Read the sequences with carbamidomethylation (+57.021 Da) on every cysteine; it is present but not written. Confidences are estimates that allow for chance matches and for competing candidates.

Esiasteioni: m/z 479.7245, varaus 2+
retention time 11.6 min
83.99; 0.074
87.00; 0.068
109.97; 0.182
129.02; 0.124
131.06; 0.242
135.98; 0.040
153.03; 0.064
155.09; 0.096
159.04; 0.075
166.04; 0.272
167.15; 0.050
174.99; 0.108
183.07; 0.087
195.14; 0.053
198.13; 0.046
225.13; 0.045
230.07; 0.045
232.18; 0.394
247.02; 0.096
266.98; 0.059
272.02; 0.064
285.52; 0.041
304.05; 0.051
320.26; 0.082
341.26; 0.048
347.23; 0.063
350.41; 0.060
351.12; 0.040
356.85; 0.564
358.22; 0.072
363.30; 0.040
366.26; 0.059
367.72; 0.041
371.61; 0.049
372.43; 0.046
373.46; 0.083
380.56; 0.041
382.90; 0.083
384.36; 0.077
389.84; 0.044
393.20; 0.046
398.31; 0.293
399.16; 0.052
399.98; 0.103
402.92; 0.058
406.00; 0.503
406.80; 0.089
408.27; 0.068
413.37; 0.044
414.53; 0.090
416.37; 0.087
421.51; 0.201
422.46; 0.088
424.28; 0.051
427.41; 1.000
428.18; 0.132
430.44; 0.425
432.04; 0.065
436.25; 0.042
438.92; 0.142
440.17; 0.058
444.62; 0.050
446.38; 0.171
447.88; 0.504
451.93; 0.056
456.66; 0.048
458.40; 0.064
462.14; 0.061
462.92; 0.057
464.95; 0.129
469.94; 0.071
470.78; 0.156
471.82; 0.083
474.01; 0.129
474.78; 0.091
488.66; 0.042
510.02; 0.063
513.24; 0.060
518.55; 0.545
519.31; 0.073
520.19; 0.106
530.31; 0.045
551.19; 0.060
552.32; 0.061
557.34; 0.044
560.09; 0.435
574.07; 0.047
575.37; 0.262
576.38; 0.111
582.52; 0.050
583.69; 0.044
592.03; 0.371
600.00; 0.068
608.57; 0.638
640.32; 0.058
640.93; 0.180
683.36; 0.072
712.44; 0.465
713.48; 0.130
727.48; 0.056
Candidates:
- VM[Oxidation]HEVDGR - 0.99
Chemical formula: C38H63N13O14S
Error: +0.7 ppm
Bonds covered: 7 of 7
From protein: GAP40 protein (GAP40, A0A125YP06)
Residues: 198-205
Organism: Toxoplasma gondii
Measured neutral mass: 957.434 Da
Order taken from the database: none
Fragment assignments:
m/z 109.97: immonium H
m/z 174.99: y1
m/z 232.18: y2
m/z 247.02: b2
m/z 347.23: y3
m/z 356.85: y6^2
m/z 366.26: b3-18
m/z 384.36: b3
m/z 430.44: y7^2
m/z 446.38: y4
m/z 470.78: p-18^2
m/z 513.24: b4
m/z 557.34: y5-18
m/z 575.37: y5
m/z 576.38: y5 M+1
m/z 712.44: y6
m/z 713.48: y6 M+1
m/z 727.48: b6

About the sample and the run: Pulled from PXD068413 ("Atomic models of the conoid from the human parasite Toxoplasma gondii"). Species of origin: Toxoplasma gondii. Proteins were subjected to digestion with trypsin. Instrument: Orbitrap Eclipse. Fragment tolerance: 0.5 m/z.